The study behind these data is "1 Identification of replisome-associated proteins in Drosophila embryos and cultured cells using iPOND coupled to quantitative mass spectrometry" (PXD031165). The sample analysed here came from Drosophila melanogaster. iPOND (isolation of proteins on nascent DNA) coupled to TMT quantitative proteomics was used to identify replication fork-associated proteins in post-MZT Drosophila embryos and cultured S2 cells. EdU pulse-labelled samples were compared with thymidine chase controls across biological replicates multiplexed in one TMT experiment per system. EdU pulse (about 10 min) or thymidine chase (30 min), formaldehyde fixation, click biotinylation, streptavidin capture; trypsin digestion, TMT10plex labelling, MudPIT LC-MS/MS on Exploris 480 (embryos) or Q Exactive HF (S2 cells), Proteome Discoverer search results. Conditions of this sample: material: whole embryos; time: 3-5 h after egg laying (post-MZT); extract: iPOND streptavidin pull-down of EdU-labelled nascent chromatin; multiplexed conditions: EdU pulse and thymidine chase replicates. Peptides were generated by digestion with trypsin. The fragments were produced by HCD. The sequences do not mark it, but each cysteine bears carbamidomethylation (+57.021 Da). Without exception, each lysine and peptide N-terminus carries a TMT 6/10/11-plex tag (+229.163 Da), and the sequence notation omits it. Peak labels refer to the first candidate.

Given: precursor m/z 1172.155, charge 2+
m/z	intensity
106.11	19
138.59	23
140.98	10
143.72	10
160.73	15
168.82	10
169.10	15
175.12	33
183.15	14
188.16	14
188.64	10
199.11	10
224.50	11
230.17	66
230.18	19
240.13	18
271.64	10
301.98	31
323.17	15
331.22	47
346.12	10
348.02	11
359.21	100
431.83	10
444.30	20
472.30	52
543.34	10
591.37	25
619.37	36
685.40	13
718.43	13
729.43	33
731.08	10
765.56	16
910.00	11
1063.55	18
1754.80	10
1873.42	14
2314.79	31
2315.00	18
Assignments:
- 175.12: y1 +R
- 729.43: y7
- 359.21: b1 +E
- 472.30: b2 +L
- 619.37: b3 +F
- 718.43: b4 +V
- 1063.55: b7 +ETD
- 331.22: a1
- 444.30: a2
- 591.37: a3
- 169.10: internal PA
- 199.11: internal TP
- 240.13: internal PAA
- 346.12: internal ETD
- 230.17: cleaved tag
Proposed peptide: ELFVETDILPLDTPAATIR (probable)
Calculated monoisotopic mass: 2342.2936 Da
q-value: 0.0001